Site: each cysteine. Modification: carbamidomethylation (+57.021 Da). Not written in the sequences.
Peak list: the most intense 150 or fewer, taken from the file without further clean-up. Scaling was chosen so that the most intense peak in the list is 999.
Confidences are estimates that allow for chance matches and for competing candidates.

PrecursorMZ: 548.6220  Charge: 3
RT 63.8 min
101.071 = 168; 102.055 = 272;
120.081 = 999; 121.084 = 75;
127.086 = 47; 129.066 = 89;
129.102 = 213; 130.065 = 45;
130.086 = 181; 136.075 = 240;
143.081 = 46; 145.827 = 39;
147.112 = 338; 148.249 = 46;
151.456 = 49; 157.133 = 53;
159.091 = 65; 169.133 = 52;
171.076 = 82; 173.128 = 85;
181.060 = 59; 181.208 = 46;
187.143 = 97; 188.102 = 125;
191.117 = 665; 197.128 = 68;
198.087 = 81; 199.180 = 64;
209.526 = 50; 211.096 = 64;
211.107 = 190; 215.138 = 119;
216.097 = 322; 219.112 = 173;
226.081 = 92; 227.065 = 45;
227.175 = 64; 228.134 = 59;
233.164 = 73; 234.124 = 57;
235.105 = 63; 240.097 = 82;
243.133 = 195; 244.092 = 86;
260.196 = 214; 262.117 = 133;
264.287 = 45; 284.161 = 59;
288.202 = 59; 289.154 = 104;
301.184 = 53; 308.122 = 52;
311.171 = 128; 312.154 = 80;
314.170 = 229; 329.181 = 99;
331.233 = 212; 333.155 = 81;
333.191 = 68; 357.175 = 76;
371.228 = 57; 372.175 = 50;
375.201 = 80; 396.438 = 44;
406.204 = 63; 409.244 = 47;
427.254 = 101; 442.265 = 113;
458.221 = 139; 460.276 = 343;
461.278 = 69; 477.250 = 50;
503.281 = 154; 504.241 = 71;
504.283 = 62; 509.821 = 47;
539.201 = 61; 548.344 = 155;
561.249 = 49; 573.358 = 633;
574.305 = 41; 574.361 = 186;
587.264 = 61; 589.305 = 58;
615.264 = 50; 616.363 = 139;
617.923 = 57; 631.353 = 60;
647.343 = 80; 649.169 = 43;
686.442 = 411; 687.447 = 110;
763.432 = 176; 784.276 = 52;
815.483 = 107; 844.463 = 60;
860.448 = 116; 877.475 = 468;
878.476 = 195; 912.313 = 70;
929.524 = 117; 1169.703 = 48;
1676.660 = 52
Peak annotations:
147.112 → y1 +K
260.196 → y2 +L
331.233 → y3 +A
460.276 → y4 +E
573.358 → y5 +L
686.442 → y6 +L
815.483 → y7 +E
929.524 → y8 +N
216.097 → b2 +NT
329.181 → b3 +L
458.221 → b4 +E
587.264 → b5 +E
129.102 → y1-H2O
130.086 → y1-NH3
442.265 → y4-H2O
198.087 → b2-H2O
311.171 → b3-H2O
312.154 → b3-NH3
188.102 → a2
301.184 → a3
314.170 → int. LEA
357.175 → int. NEL
372.175 → int. LEE
427.254 → int. LLEA
101.071 → Q immonium
102.055 → E immonium
461.278 → y4 13C
574.361 → y5 13C
687.447 → y6 13C
Suggested sequence: NTLEEQNELLEALK
Reliability: 99%
Error: +1.7 ppm | Intensity explained: 40% | Cleavages seen: 12 of 13 | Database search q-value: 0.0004

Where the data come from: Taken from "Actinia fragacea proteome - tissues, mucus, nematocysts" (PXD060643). The sample material stems from Actinia fragacea. Sample conditions: material: nematocysts; extract: SDT buffer protein extract, trypsin digest. Cleavage enzyme: trypsin. The instrument was Q Exactive HF.